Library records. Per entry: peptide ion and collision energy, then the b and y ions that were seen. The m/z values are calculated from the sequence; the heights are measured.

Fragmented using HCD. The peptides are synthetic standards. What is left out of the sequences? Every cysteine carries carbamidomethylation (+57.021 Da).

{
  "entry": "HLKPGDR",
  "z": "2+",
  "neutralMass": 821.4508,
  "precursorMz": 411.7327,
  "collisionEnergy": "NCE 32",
  "msms": [[175.119, 66, "y1"], [251.150, 85, "b2"], [444.220, 91, "y4"], [572.315, 100, "y5"], [685.399, 76, "y6"]]
}

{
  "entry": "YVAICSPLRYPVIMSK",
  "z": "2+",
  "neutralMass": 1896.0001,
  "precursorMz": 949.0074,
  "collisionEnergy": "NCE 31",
  "msms": [[147.113, 32, "y1"], [234.145, 85, "y2"], [263.139, 77, "b2"], [334.176, 100, "b3"], [365.185, 68, "y3"], [447.260, 15, "b4"], [478.269, 34, "y4"], [612.316, 6, "b10²⁺"], [660.842, 19, "b11²⁺"], [674.391, 21, "y6"], [710.376, 30, "b12²⁺"], [725.881, 13, "y12²⁺"], [766.918, 15, "b13²⁺"], [782.423, 34, "y13²⁺"], [817.941, 55, "y14²⁺"], [867.476, 9, "y15²⁺"], [904.460, 8, "b8"], [993.555, 8, "y8"], [1060.561, 17, "b9"], [1203.692, 53, "y10"], [1223.624, 26, "b10"], [1290.724, 49, "y11"], [1419.745, 51, "b12"], [1450.755, 81, "y12"], [1532.829, 55, "b13"], [1563.839, 21, "y13"], [1634.876, 34, "y14"], [1663.870, 40, "b14"], [1750.902, 13, "b15"]]
}

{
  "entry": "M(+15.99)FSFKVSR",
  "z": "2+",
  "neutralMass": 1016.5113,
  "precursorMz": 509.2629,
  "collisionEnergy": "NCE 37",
  "msms": [[175.119, 23, "y1"], [245.161, 3, "y4²⁺"], [262.151, 17, "y2"], [295.111, 19, "b2"], [318.695, 5, "y5²⁺"], [361.219, 36, "y3"], [362.211, 16, "y6²⁺"], [382.143, 6, "b3"], [435.745, 10, "y7²⁺"], [489.314, 35, "y4"], [636.383, 44, "y5"], [723.415, 100, "y6"], [870.483, 21, "y7"]]
}

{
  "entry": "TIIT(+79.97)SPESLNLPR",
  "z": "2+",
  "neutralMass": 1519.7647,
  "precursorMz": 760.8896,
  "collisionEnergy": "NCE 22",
  "msms": [[175.119, 9, "y1"], [215.139, 31, "b2"], [272.172, 42, "y2"], [328.223, 21, "b3"], [385.256, 7, "y3"], [499.299, 25, "y4"], [509.237, 6, "b4"], [596.269, 32, "b5"], [597.282, 6, "y10²⁺"], [612.383, 5, "y5"], [653.824, 50, "y11²⁺"], [822.365, 4, "b7"], [925.510, 100, "y8"], [1012.542, 24, "y9"], [1193.556, 26, "y10"], [1249.608, 20, "b11"], [1306.640, 18, "y11"]]
}

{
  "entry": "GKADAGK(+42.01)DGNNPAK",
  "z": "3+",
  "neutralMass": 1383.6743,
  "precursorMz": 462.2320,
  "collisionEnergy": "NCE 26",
  "msms": [[147.113, 11, "y1"], [186.124, 12, "b2"], [218.150, 4, "y2"], [257.161, 3, "b3"], [300.659, 2, "y6²⁺"], [315.203, 29, "y3"], [335.680, 13, "b7²⁺"], [358.172, 7, "y7²⁺"], [372.188, 12, "b4"], [393.193, 6, "b8²⁺"], [429.246, 9, "y4"], [443.225, 26, "b5"], [471.736, 2, "y9²⁺"], [500.246, 10, "b6"], [507.254, 2, "y10²⁺"], [535.747, 3, "b11²⁺"], [543.289, 10, "y5"], [584.273, 2, "b12²⁺"], [600.310, 45, "y6"], [670.352, 11, "b7"], [715.337, 100, "y7"], [785.379, 3, "b8"], [885.442, 1, "y8"], [956.443, 1, "b10"], [1070.486, 1, "b11"]]
}

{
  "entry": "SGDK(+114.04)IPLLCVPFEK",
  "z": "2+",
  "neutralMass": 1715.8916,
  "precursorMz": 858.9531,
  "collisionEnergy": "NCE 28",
  "msms": [[147.113, 1, "y1"], [276.155, 2, "y2"], [502.226, 24, "b4"], [520.277, 31, "y4"], [615.310, 67, "b5"], [619.345, 5, "y5"], [712.362, 2, "b6"], [779.376, 7, "y6"], [825.446, 2, "b7"], [892.460, 5, "y7"], [938.531, 3, "b8"], [1005.544, 2, "y8"], [1098.561, 1, "b9"], [1102.597, 100, "y9"], [1197.630, 4, "b10"], [1215.681, 8, "y10"]]
}

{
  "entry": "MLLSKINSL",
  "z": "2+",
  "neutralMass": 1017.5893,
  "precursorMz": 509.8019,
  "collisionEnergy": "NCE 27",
  "msms": [[132.102, 6, "y1"], [219.134, 11, "y2"], [245.132, 100, "b2"], [333.177, 2, "y3"], [358.216, 10, "b3"], [387.740, 6, "y7²⁺"], [444.282, 4, "y8²⁺"], [445.248, 2, "b4"], [446.261, 3, "y4"], [574.356, 7, "y5"], [661.388, 42, "y6"], [686.427, 2, "b6"], [774.472, 99, "y7"], [800.470, 3, "b7"], [887.556, 19, "y8"]]
}

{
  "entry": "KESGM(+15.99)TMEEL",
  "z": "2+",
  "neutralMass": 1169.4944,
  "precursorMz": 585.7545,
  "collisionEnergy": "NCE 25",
  "msms": [[132.102, 100, "y1"], [258.145, 4, "b2"], [261.145, 31, "y2"], [325.644, 8, "b6²⁺"], [345.177, 7, "b3"], [390.187, 17, "y3"], [391.165, 7, "b7²⁺"], [402.198, 2, "b4"], [455.686, 28, "b8²⁺"], [520.207, 44, "b9²⁺"], [521.228, 6, "y4"], [549.234, 25, "b5"], [622.275, 8, "y5"], [650.281, 31, "b6"], [781.322, 58, "b7"], [910.365, 97, "b8"], [913.364, 1, "y8"], [1039.407, 79, "b9"]]
}